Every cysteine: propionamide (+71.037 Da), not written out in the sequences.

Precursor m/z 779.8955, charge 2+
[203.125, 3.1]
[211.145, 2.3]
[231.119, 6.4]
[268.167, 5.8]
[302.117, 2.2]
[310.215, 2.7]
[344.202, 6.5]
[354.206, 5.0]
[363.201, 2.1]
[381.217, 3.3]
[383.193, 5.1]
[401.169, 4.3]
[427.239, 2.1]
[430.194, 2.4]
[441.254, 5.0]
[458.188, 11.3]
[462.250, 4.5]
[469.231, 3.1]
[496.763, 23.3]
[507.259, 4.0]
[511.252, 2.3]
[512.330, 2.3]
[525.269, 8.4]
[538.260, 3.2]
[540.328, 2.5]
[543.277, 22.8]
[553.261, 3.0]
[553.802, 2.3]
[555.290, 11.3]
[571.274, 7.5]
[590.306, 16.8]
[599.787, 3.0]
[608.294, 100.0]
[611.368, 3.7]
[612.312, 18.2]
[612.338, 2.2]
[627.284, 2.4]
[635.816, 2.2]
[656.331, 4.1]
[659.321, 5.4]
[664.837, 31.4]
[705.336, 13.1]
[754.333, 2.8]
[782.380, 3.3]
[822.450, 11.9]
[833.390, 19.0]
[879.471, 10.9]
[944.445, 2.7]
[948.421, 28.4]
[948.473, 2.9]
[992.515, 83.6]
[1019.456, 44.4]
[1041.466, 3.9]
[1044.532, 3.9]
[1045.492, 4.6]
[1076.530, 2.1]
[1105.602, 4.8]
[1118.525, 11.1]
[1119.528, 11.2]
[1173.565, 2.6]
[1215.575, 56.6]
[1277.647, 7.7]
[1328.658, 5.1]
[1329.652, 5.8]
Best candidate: VMLPVADQDQCIR
How sure: 99%
Elemental formula: C65H111N19O21S2 | Calculated monoisotopic mass: 1557.7643 Da | Precursor error: +7.8 ppm | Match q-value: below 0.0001 | Protein: Haptoglobin (HP, P00738) | Position in protein: 299-311 | Organism: Homo sapiens | Measured neutral mass: 1557.776 Da | Order not shown by the fragments: V1-M2, C11-R13
Peak assignments: a2 (203.125); internal LP (211.145); b2 (231.119); internal PVA (268.167); internal LPV (310.215); b3 (344.202); internal PVAD (383.193); b4 (441.254); y3 (462.250); internal PVADQ (511.252); a5 (512.330); b5 (540.328); y4 (590.306); y10-NH3²⁺ (599.787); y10²⁺ (608.294); b6 (611.368); y11-NH3²⁺ (656.331); y11²⁺ (664.837); y5 (705.336); y6 (833.390); y7 (948.421); y8 (1019.456); y9 (1118.525); y9 iso1 (1119.528); y10 (1215.575); y11 (1328.658); y11 iso1 (1329.652)

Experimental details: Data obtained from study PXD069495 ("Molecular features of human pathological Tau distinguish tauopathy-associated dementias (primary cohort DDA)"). The material is from Homo sapiens. Conditions of this sample: material: cerebral cortex; clinical group: Alzheimer disease; extract: sarkosyl-insoluble fraction. The protease here was trypsin. The measurements were made on timsTOF Pro.